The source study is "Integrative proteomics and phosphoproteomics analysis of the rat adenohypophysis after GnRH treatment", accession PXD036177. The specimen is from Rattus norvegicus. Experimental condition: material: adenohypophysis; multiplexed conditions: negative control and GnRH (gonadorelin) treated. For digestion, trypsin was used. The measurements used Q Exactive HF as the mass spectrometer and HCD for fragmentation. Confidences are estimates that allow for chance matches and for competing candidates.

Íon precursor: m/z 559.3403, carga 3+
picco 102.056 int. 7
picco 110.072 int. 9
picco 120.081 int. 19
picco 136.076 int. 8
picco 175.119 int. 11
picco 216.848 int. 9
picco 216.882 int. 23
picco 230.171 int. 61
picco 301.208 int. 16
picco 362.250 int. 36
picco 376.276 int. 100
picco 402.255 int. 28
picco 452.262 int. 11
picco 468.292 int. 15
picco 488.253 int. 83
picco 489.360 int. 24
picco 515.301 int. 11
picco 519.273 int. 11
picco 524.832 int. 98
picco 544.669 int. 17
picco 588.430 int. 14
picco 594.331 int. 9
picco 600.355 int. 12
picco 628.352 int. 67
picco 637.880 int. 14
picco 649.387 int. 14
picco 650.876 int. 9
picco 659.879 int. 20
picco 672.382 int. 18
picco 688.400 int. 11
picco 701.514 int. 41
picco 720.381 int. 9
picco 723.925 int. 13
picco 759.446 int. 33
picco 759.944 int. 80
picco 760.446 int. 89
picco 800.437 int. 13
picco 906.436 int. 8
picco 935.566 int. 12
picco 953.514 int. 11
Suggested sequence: [+229.1629]-ATPEIPDIVLK[+229.1629], carrying a sodium ion in place of a proton (+21.982 Da) at an undetermined site, probability 0.90
Marked peaks:
102.056 Imm-E
230.171 tag ion
301.208 b1+
376.276 y1+
402.255 b2+
468.292 y6++
489.360 y2+
524.832 y7++
588.430 y3+
600.355 a4+
628.352 b4+
637.880 y9++
688.400 y10++
701.514 y4+
935.566 y6+